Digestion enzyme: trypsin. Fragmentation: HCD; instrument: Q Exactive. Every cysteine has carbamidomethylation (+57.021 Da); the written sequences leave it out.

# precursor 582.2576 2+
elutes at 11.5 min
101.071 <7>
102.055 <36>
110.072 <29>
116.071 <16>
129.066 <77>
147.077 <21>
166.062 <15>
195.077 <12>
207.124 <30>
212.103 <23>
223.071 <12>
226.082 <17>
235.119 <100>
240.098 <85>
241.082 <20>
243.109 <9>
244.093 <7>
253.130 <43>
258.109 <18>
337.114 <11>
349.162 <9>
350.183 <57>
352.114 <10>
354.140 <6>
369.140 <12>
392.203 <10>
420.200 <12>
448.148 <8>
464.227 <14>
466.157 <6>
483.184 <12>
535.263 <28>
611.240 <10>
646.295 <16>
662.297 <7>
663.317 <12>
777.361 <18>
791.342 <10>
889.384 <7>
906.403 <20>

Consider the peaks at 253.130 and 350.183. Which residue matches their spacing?
Taking the difference yields 97.053, in agreement with proline (P), residue mass 97.053.

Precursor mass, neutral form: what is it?
The value is 1162.501 Da, the product of (m/z − 1.00728) and 2.

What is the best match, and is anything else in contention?
EQENQANPHP (prob. 0.99)

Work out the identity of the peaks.
116.071 y1
253.130 y2
350.183 y3
464.227 y4
535.263 y5
663.317 y6
777.361 y7
906.403 y8
258.109 b2
235.119 y2-H2O
646.295 y6-NH3
889.384 y8-NH3
240.098 b2-H2O
241.082 b2-NH3
369.140 b3-H2O
483.184 b4-H2O
611.240 b5-H2O
102.055 a1
212.103 internal NP
226.082 internal EN-H2O
243.109 internal NQ
244.093 internal EN
349.162 internal NPH
420.200 internal ANPH
101.071 Imm-Q
110.072 Imm-H

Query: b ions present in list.
b2.

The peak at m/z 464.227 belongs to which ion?
m/z 464.227 is assigned as y4, that is, the last 4 residues (NPHP), charge 1+.

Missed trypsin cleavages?
There are none.